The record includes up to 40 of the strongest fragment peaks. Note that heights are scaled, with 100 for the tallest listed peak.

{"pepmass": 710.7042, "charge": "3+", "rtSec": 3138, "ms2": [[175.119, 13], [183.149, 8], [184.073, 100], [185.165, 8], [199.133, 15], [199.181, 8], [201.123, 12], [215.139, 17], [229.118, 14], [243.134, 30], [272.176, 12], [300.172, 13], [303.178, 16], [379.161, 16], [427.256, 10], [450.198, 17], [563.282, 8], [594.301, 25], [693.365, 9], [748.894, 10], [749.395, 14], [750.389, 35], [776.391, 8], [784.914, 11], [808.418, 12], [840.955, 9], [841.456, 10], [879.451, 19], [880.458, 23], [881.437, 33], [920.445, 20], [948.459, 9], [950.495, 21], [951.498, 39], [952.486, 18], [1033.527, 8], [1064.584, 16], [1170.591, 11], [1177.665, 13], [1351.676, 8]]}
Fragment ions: [(175.119, "y1 +R"), (303.178, "y2 +Q"), (920.445, "y9"), (1033.527, "y10 +I"), (1170.591, "y11 +H"), (748.894, "y15++"), (840.955, "y17++ +LA"), (379.161, "b4"), (450.198, "b5 +A"), (563.282, "b6 +L"), (776.391, "b9 +AAA"), (749.395, "y15++ M+1"), (841.456, "y17++ M+1")]
Potential peptides:
- GAVEALAAALAHISGATSVDQR plus a sodium ion in place of a proton (+21.982 Da), site not determined - uncertain, 40%
Precursor neutral mass: 2129.091 Da

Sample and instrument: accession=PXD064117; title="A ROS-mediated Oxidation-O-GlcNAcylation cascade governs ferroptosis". Taxonomy: Homo sapiens. Conditions of this sample: material: gel band of OGT protein; extract: SDS-PAGE in-gel trypsin digest. Proteolytic enzyme: trypsin. MS2 spectra: HCD, acquired on Orbitrap Fusion Lumos.